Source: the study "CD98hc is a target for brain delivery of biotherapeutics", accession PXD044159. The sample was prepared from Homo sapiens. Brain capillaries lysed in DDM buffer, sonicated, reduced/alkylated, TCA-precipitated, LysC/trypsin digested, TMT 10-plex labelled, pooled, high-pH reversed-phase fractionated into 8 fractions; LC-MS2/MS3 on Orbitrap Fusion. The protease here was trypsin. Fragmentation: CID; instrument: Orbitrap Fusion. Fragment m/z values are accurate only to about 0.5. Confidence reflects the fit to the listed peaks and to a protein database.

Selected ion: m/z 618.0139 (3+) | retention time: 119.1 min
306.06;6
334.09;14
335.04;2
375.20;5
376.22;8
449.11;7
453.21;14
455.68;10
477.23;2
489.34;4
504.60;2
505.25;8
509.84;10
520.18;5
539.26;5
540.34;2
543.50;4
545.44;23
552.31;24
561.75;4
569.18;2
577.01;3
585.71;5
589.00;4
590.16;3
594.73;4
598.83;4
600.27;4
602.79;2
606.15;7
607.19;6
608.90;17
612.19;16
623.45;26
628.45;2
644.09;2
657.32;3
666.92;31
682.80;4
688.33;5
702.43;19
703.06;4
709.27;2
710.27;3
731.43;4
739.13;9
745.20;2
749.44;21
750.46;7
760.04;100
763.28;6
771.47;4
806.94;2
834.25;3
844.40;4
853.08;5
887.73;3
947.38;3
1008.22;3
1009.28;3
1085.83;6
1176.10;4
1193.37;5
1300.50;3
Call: FWDASGVALRPLYK(+229.16)
Probability: 0.99
Other possibilities: none in contention
Modifications: a TMT 6/10/11-plex tag on K14; Chemical formula: C86[13C]4H135N20[15N]O21; Precursor error: -2.5 ppm; Matched intensity: 71%; Bonds covered: 11 of 13; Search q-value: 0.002; Protein's organism: Homo sapiens; Stretches of unproven order: G6-V7, P11-L12
Identified fragments:
376.22  y1
539.26  y2
749.44  y4
375.20  y4 2+
453.21  y5 2+
509.84  y6 2+
545.44  y7 2+
623.45  y9 2+
666.92  y10 2+
702.43  y11 2+
760.04  y12 2+
853.08  y13 2+
334.09  b2
449.11  b3
520.18  b4
763.28  b7
834.25  b8
947.38  b9
552.31  b10 2+
657.32  b12 2+
739.13  b13 2+
731.43  y4-H2O
306.06  a2
612.19  prec-H2O 3+
540.34  y2 iso1
750.46  y4 iso1